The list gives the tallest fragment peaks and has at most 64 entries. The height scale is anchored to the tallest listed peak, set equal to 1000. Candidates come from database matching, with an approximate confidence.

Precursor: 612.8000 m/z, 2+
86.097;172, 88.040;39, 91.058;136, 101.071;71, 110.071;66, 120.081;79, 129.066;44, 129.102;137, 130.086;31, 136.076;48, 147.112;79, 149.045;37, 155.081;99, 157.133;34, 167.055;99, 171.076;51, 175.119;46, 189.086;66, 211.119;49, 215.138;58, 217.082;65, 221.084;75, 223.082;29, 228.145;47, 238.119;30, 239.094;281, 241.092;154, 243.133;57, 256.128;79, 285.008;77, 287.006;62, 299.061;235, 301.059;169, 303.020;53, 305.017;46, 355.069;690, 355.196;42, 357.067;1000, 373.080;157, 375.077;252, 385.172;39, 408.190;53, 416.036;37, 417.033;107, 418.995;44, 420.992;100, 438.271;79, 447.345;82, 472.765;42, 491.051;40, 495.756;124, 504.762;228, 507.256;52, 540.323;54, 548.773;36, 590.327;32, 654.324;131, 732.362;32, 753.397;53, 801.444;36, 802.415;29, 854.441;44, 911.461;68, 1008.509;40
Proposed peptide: TDPGTVFVM[+15.9949]NK
Certainty: firm, 99%
Close rivals: none
PTMs: oxidation on M9
Theoretical neutral mass: 1223.5856 Da
Precursor mass error: -0.1 ppm
Share of listed intensity explained: 21%
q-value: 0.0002
Protein match: Large ribosomal subunit protein mL39 (MRPL39, Q9NYK5)
Protein's organism: Homo sapiens
Residues whose order the peaks leave open: T1-D2, M9-N10
Peak assignments:
86.097;172 "n/a", 88.040;39 "imm D", 91.058;136 "n/a", 101.071;71 "n/a", 110.071;66 "n/a", 120.081;79 "imm F", 129.066;44 "n/a", 129.102;137 "y1-18", 130.086;31 "y1-17", 136.076;48 "n/a", 147.112;79 "y1", 149.045;37 "n/a", 155.081;99 "n/a", 157.133;34 "n/a", 167.055;99 "n/a", 171.076;51 "n/a", 175.119;46 "n/a", 189.086;66 "a2", 211.119;49 "n/a", 215.138;58 "n/a", 217.082;65 "b2", 221.084;75 "n/a", 223.082;29 "n/a", 228.145;47 "n/a", 238.119;30 "n/a", 239.094;281 "n/a", 241.092;154 "n/a", 243.133;57 "n/a", 256.128;79 "n/a", 285.008;77 "n/a", 287.006;62 "n/a", 299.061;235 "n/a", 301.059;169 "n/a", 303.020;53 "n/a", 305.017;46 "n/a", 355.069;690 "n/a", 355.196;42 "n/a", 357.067;1000 "n/a", 373.080;157 "n/a", 375.077;252 "n/a", 385.172;39 "n/a", 408.190;53 "y3", 416.036;37 "n/a", 417.033;107 "n/a", 418.995;44 "n/a", 420.992;100 "n/a", 438.271;79 "n/a", 447.345;82 "n/a", 472.765;42 "y9-64^2", 491.051;40 "n/a", 495.756;124 "y9-18^2", 504.762;228 "y9^2", 507.256;52 "y4", 540.323;54 "n/a", 548.773;36 "n/a", 590.327;32 "y5-64", 654.324;131 "y5", 732.362;32 "n/a", 753.397;53 "y6", 801.444;36 "n/a", 802.415;29 "n/a", 854.441;44 "y7", 911.461;68 "y8", 1008.509;40 "y9"

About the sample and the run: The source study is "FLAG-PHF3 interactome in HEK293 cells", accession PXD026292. Sampled organism(s): Homo sapiens. Cleavage enzyme: trypsin. The instrument was Q Exactive, and the fragmentation method was HCD.